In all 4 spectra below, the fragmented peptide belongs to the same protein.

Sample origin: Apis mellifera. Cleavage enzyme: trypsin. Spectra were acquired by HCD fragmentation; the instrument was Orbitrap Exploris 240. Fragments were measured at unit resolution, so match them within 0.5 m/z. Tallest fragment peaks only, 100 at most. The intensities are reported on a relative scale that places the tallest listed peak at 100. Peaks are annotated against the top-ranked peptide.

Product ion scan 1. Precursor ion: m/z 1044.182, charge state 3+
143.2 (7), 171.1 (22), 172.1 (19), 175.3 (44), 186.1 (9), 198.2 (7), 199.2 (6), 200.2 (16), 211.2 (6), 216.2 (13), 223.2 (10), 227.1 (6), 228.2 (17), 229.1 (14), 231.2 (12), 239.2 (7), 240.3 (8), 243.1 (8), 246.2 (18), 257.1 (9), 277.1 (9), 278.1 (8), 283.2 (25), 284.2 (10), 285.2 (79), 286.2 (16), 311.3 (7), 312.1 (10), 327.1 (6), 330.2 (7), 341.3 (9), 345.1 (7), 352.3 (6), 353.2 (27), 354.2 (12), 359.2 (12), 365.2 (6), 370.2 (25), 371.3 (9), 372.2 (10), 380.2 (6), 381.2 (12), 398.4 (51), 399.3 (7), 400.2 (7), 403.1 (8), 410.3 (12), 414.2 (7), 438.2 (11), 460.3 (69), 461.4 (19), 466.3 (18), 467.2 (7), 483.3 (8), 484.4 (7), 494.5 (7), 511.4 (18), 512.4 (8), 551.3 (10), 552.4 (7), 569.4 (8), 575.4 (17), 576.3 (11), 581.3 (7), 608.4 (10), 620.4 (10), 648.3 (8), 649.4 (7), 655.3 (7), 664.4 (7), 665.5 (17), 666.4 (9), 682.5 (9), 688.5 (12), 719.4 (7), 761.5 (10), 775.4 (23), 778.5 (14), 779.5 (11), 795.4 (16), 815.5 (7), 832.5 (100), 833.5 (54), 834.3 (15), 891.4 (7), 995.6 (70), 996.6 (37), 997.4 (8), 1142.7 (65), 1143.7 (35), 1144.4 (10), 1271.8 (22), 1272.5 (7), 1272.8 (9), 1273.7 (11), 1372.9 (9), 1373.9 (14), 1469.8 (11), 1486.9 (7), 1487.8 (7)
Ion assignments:
175.3 y1 +R
246.2 y2 +A
359.2 y3 +L
460.3 y4 +T
575.4 y5 +D
688.5 y6 +I
775.4 y7 +S
832.5 y8 +G
995.6 y9 +Y
1142.7 y10 +F
1271.8 y11 +E
171.1 b2 +GL
285.2 b3 +N
398.4 b4 +I
511.4 b5 +L
682.5 b7 +GN
795.4 b8 +I
228.2 y2-H2O
341.3 y3-H2O
815.5 y8-NH3
380.2 b4-H2O
664.4 b7-H2O
665.5 b7-NH3
778.5 b8-NH3
143.2 a2
257.1 a3
1469.8 b28-H2O²⁺ or y13-NH3
399.3 b4 iso1
461.4 y4 iso1
512.4 b5 iso1
666.4 b7-NH3 iso1
833.5 y8 iso1
996.6 y9 iso1
1143.7 y10 iso1
Match: GLNILGNIIEGNADSYNTEFYGSIDTLAR, 0.99

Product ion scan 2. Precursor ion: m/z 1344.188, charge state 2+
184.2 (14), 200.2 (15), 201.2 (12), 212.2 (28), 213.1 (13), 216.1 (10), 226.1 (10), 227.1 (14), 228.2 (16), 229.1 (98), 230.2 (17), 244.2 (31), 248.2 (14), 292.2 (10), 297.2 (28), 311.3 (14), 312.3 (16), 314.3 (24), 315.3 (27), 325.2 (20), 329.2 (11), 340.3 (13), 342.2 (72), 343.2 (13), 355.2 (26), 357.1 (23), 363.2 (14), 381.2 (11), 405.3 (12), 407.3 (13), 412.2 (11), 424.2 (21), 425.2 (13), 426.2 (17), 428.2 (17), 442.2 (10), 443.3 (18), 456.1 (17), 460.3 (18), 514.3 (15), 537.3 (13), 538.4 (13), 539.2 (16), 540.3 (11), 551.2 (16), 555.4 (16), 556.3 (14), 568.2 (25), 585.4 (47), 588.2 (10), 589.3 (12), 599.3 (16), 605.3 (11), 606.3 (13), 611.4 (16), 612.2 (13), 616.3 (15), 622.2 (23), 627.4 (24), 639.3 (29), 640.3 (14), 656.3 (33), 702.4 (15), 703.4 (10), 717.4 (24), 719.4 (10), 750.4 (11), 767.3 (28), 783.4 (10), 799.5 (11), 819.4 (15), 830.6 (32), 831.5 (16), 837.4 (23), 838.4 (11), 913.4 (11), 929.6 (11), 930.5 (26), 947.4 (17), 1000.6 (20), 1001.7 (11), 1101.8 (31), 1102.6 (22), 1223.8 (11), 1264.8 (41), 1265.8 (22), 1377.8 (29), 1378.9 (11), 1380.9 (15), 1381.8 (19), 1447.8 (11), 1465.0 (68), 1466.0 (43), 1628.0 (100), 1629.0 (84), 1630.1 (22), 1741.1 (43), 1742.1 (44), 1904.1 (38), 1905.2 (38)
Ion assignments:
248.2 y2 +TK
363.2 y3 +D
460.3 y4 +P
616.3 y5 +R
717.4 y6 +T
830.6 y7 +I
1000.6 y9 +AV
1101.8 y10 +T
1264.8 y11 +Y
1377.8 y12 +L
1465.0 y13 +S
1628.0 y14 +Y
1741.1 y15 +I
1904.1 y16 +Y
229.1 b2 +NN
342.2 b3 +I
456.1 b4 +N
585.4 b5 +E
656.3 b6 +A
947.4 b8 +QY
1223.8 b10 +IY
443.3 y4-NH3
212.2 b2-NH3
325.2 b3-NH3
639.3 b6-NH3
767.3 b7-NH3
930.5 b8-NH3
314.3 a3
428.2 a4
929.6 y8 or b8-H2O
640.3 b6-NH3 iso1
831.5 y7 iso1
1001.7 y9 iso1
1102.6 y10 iso1
1265.8 y11 iso1
1378.9 y12 iso1
1466.0 y13 iso1
1629.0 y14 iso1
1742.1 y15 iso1
1905.2 y16 iso1
Match: NNINEAQYIYSLYTAVITRPDTK, 0.99

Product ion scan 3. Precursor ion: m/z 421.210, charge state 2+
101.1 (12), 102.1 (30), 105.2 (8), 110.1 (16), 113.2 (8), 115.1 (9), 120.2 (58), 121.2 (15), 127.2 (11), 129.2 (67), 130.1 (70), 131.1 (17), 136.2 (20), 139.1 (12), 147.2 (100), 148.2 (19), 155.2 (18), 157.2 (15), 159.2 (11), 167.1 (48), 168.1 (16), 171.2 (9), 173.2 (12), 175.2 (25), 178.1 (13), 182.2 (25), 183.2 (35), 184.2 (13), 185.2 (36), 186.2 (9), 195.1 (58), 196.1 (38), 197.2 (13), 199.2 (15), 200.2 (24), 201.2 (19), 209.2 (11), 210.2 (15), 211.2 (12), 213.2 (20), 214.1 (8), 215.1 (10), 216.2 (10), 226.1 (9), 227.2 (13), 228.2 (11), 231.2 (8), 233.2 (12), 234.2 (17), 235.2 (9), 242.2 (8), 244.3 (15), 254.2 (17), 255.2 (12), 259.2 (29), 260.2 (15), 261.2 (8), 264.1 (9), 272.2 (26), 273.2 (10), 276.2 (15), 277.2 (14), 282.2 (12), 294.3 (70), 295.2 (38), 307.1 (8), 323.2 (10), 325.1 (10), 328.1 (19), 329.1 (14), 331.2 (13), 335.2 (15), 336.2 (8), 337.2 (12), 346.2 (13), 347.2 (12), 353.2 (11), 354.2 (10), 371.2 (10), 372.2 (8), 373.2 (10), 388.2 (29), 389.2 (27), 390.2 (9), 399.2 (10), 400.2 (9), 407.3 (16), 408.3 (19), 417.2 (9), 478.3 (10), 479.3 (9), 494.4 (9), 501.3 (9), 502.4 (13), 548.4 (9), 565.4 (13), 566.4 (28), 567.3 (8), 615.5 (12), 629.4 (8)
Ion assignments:
147.2 y1 +K
294.3 y2 +F
407.3 y3 +L
478.3 y4 +A
565.4 y5 +S
129.2 y1-H2O
259.2 b2-H2O
346.2 b3-H2O
102.1 a1
120.2 Imm-F
Match: EM(ox)SALFK, 0.98

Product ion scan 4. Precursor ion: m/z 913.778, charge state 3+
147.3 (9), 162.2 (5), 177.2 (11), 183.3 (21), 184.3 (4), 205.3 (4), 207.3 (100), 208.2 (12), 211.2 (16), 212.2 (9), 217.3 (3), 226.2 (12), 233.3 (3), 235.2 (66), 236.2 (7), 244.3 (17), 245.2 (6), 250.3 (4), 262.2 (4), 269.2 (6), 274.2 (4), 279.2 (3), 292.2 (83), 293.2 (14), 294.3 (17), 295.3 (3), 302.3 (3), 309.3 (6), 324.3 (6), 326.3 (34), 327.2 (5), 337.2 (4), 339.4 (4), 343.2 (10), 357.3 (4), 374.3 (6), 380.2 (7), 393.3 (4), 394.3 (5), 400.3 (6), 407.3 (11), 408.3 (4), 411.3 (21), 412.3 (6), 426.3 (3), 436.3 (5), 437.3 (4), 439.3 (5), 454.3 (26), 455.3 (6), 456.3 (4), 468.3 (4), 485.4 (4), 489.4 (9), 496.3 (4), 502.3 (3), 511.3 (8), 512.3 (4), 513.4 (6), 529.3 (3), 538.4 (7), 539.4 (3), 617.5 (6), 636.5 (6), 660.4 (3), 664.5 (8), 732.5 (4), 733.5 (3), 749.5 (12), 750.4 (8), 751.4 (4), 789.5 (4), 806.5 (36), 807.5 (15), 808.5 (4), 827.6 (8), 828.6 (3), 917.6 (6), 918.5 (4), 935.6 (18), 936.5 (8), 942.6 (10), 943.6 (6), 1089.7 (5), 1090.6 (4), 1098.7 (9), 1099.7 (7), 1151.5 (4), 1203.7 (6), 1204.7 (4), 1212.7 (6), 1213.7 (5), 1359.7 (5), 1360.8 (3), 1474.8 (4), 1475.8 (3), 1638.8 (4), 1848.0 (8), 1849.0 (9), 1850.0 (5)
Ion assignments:
147.3 y1 +K
294.3 y2 +F
407.3 y3 +L
538.4 y4 +M
749.5 y6 +PN
806.5 y7 +G
935.6 y8 +E
468.3 y8²⁺
1098.7 y9 +Y
1212.7 y10 +N
1359.7 y11 +F
1474.8 y12 +D
1848.0 y15 +PLY
235.2 b2 +SF
292.2 b3 +G
439.3 b4 +F
732.5 y6-NH3
789.5 y7-NH3
917.6 y8-H2O
217.3 b2-H2O
274.2 b3-H2O
207.3 a2
411.3 a4
408.3 y3 iso1
539.4 y4 iso1
807.5 y7 iso1
936.5 y8 iso1
1099.7 y9 iso1
1213.7 y10 iso1
1360.8 y11 iso1
1475.8 y12 iso1
1849.0 y15 iso1
Match: SFGFPLDKPLYDFNYEGPNMLFK, 0.99

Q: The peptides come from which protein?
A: Hexamerin 70a (Hex70a, A0A8U0WQF3).

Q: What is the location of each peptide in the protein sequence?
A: EMSALFK (107-113), NNINEAQYIYSLYTAVITRPDTK (133-155), GLNILGNIIEGNADSYNTEFYGSIDTLAR (358-386), SFGFPLDKPLYDFNYEGPNMLFK (646-668).

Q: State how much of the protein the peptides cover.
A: They cover 82 of 684 residues (12%).